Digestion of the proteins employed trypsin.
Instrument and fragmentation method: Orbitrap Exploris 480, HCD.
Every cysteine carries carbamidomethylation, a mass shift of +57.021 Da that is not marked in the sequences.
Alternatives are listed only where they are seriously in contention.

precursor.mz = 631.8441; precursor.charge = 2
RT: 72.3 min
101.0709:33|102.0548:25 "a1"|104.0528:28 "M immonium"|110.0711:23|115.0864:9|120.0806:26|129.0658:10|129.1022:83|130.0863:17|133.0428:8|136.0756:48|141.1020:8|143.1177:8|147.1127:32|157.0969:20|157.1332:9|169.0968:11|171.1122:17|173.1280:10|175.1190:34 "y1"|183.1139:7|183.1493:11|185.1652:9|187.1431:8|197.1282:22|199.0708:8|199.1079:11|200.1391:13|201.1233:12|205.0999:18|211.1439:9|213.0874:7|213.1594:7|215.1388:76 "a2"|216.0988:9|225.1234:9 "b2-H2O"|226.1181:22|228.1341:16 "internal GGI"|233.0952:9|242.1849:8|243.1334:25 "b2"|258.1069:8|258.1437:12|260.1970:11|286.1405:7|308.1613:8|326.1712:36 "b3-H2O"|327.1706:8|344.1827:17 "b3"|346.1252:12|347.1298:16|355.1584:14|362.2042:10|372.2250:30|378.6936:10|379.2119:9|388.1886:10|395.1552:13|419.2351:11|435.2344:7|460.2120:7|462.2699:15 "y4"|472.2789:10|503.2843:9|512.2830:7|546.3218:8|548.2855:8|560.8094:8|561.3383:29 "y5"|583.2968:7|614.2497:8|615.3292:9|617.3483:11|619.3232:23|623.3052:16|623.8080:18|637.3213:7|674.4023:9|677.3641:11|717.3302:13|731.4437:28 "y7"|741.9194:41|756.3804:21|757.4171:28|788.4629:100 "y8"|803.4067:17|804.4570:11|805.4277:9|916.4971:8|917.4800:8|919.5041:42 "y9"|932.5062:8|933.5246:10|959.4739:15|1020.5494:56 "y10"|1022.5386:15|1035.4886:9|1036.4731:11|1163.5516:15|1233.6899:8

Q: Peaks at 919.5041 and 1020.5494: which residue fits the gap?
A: The separation is 101.0453, consistent with threonine (T) at residue mass 101.0477.

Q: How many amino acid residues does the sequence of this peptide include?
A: 12 residues in total.

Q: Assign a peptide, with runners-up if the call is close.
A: EITMGGIVTSVR
How sure: near certain, 99%
Alternative assignments: none in contention
Likely also present: GGTPTPPKEILQMAISQK/3 at m/z 632.68, with y1 147.1127, b3 216.0988, y3 362.2042, y5 546.3218, y6 677.3641, y7 805.4277